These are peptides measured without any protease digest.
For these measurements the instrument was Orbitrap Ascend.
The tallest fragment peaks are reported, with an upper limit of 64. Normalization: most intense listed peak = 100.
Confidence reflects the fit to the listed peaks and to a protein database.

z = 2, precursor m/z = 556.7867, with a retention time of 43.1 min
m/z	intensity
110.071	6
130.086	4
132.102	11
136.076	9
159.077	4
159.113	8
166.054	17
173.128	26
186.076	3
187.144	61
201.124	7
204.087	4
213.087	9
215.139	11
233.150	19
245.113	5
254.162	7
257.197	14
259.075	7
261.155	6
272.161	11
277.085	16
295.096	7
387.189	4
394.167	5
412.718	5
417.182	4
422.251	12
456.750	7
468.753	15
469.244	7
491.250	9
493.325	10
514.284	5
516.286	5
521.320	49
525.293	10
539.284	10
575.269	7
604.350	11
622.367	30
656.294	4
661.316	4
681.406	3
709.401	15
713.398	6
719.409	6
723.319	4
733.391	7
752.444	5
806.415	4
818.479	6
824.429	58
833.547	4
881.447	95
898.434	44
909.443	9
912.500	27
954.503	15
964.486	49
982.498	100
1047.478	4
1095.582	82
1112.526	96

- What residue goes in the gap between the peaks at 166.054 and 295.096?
  gap=129.042; residue=glutamate (E); residue mass=129.043

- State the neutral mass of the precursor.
  Evaluating 2 × (m/z − 1.00728) gives 1111.559 Da.

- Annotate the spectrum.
  166.054: y(1), 295.096: y(2), 394.167: y(3), 656.294: y(5), 898.434: y(7), 215.139: b(2), 719.409: b(6), 818.479: b(7), 277.085: y(2)-H2O, 187.144: a(2), 136.076: Y immonium

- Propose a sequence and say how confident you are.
  TINKYVVEM[Oxidation]
Probability correct: 99%
Competing matches: none

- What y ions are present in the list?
  y1, y2, y3, y5 and y7.

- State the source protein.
  Fibronectin type-III domain-containing protein 3A (FNDC3A, Q9Y2H6), residues 595 to 603.

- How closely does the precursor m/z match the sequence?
  Theoretical m/z = 556.7864, thus error = +0.4 ppm.

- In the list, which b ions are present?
  b2, b6 and b7.